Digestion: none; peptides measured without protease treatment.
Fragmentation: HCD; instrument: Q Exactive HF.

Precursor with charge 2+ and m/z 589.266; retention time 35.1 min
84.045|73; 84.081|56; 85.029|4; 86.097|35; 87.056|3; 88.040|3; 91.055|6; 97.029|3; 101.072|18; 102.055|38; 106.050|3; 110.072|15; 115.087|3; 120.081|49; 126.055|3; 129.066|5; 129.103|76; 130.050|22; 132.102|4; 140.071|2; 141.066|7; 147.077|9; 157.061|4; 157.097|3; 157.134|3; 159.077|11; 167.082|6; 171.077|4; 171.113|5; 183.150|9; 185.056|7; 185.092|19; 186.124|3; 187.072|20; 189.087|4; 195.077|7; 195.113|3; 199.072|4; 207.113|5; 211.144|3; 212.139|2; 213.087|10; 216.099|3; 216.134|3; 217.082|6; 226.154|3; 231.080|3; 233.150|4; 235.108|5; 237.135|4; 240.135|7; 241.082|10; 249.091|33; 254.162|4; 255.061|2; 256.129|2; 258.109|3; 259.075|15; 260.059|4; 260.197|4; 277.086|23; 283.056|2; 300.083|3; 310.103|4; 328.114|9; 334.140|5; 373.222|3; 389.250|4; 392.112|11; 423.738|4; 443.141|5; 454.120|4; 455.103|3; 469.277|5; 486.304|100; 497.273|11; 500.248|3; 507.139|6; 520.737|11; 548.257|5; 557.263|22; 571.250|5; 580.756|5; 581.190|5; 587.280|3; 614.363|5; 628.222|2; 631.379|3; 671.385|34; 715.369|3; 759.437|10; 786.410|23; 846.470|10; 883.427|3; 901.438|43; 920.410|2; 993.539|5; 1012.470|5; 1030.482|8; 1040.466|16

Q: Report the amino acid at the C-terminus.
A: L/I = leucine or isoleucine.

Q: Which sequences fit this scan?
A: M(+15.99)EDDGQPRTL
Conf.: 99%

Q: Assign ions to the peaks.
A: imm E-H2O = 84.05, imm L/I = 86.10, imm D = 88.04, imm Q = 101.07, imm E = 102.06, y1 = 132.10, b2-CH4SO = 213.09, y2 = 233.15, a2 = 249.09, b2-H2O = 259.08, b2 = 277.09, b3-CH4SO = 328.11, y3 = 389.25, b3 = 392.11, b4-CH4SO = 443.14, y4-NH3 = 469.28, y4 = 486.30, b4 = 507.14, prec-CH4SO++ = 557.26, y5 = 614.36, b6-CH4SO = 628.22, y6 = 671.39, y7 = 786.41, y8-H2O = 883.43, y8 = 901.44, y9-H2O = 1012.47, y9 = 1030.48

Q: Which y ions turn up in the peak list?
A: y1, y2, y3, y4, y5, y6, y7, y8 and y9.

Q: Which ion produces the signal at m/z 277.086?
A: The peak at m/z 277.086 is b2: the first 2 residues (ME), charge 1+.

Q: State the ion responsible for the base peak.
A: That peak, m/z 486.304, is y4: the last 4 residues (PRTL), charge 1+.

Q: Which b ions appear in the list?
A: b2, b3 and b4.